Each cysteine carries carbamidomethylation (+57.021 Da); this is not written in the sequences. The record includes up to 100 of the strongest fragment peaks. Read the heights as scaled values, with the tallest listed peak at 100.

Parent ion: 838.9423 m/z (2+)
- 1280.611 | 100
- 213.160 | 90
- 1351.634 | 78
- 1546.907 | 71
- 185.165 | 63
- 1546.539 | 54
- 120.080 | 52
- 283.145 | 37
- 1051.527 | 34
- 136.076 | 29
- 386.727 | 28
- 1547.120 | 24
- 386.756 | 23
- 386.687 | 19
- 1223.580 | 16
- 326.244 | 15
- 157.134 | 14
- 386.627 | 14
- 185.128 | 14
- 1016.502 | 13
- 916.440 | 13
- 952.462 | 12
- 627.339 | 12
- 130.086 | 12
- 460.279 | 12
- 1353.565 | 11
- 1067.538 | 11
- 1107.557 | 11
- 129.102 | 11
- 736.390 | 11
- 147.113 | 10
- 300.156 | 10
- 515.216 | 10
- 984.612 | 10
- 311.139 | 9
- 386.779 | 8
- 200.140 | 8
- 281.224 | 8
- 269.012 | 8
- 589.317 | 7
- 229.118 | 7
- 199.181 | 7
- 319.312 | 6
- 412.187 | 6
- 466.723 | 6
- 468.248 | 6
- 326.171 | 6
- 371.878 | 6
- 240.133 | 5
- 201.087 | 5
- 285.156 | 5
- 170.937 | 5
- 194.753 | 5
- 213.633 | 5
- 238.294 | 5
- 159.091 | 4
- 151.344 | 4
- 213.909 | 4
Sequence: VIIAGGDVDTFEEAIK
How sure: 0.99
Elemental formula: C75H121N17O26
Explained intensity: 51%
Backbone bonds with an ion: 10 of 15
Measured neutral mass: 1675.870 Da
Residues the ladder does not order: V1-I2, G6-D7, D9-T10, E13-I15
Assigned peaks:
y1	147.113
y4	460.279
y5	589.317
y6	736.390
y8	952.462
y9	1051.527
y11	1223.580
y12	1280.611
y13	1351.634
b2	213.160
b3	326.244
y1-H2O	129.102
y1-NH3	130.086
a2	185.165
internal IA-CO	157.134
internal IA	185.128
internal EA	201.087
immonium F	120.080

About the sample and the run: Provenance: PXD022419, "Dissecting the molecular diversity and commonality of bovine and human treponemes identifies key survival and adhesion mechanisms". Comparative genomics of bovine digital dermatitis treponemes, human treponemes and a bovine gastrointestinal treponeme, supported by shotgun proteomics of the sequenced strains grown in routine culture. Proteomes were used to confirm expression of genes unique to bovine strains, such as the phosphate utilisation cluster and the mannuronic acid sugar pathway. Proteins were proteolysed with trypsin. Instrument | Q Exactive.